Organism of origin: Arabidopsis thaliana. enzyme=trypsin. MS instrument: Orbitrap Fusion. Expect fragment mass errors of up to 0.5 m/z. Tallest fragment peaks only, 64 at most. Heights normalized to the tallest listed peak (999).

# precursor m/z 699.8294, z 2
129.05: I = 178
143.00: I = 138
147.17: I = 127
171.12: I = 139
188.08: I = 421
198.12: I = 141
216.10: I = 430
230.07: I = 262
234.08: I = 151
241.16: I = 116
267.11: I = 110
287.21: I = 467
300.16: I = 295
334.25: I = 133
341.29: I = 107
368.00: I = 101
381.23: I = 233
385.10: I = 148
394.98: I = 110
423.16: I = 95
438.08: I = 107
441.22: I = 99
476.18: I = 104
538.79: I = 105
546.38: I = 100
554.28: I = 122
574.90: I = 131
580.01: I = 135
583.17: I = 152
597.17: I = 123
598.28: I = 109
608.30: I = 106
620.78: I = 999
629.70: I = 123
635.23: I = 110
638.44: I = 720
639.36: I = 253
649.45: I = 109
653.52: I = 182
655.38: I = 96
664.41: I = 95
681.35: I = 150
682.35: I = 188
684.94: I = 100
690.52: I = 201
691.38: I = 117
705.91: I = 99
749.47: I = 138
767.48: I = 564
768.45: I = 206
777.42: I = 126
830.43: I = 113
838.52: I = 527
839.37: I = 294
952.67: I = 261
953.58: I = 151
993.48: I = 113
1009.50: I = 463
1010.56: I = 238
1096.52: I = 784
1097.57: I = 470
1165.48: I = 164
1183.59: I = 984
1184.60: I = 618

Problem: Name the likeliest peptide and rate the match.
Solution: NTSSGNAEGSLFSK
Estimated probability: 0.99

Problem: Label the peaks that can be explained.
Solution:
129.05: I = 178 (y1-18)
143.00: I = 138 (unassigned)
147.17: I = 127 (y1)
171.12: I = 139 (unassigned)
188.08: I = 421 (a2)
198.12: I = 141 (b2-18)
216.10: I = 430 (b2)
230.07: I = 262 (unassigned)
234.08: I = 151 (y2)
241.16: I = 116 (unassigned)
267.11: I = 110 (unassigned)
287.21: I = 467 (unassigned)
300.16: I = 295 (unassigned)
334.25: I = 133 (unassigned)
341.29: I = 107 (unassigned)
368.00: I = 101 (unassigned)
381.23: I = 233 (y3)
385.10: I = 148 (unassigned)
394.98: I = 110 (unassigned)
423.16: I = 95 (unassigned)
438.08: I = 107 (unassigned)
441.22: I = 99 (unassigned)
476.18: I = 104 (unassigned)
538.79: I = 105 (unassigned)
546.38: I = 100 (unassigned)
554.28: I = 122 (unassigned)
574.90: I = 131 (unassigned)
580.01: I = 135 (unassigned)
583.17: I = 152 (unassigned)
597.17: I = 123 (unassigned)
598.28: I = 109 (unassigned)
608.30: I = 106 (unassigned)
620.78: I = 999 (unassigned)
629.70: I = 123 (unassigned)
635.23: I = 110 (unassigned)
638.44: I = 720 (y6)
639.36: I = 253 (y6 isotope)
649.45: I = 109 (unassigned)
653.52: I = 182 (unassigned)
655.38: I = 96 (unassigned)
664.41: I = 95 (unassigned)
681.35: I = 150 (unassigned)
682.35: I = 188 (unassigned)
684.94: I = 100 (unassigned)
690.52: I = 201 (unassigned)
691.38: I = 117 (unassigned)
705.91: I = 99 (unassigned)
749.47: I = 138 (unassigned)
767.48: I = 564 (y7)
768.45: I = 206 (y7 isotope)
777.42: I = 126 (unassigned)
830.43: I = 113 (unassigned)
838.52: I = 527 (y8)
839.37: I = 294 (y8 isotope)
952.67: I = 261 (unassigned)
953.58: I = 151 (unassigned)
993.48: I = 113 (unassigned)
1009.50: I = 463 (y10)
1010.56: I = 238 (y10 isotope)
1096.52: I = 784 (y11)
1097.57: I = 470 (y11 isotope)
1165.48: I = 164 (b12)
1183.59: I = 984 (y12)
1184.60: I = 618 (y12 isotope)

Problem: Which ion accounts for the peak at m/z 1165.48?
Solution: The signal at m/z 1165.48 is annotated b12: the first 12 residues (NTSSGNAEGSLF), charge 1+.

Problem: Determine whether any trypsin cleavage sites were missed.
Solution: No, none.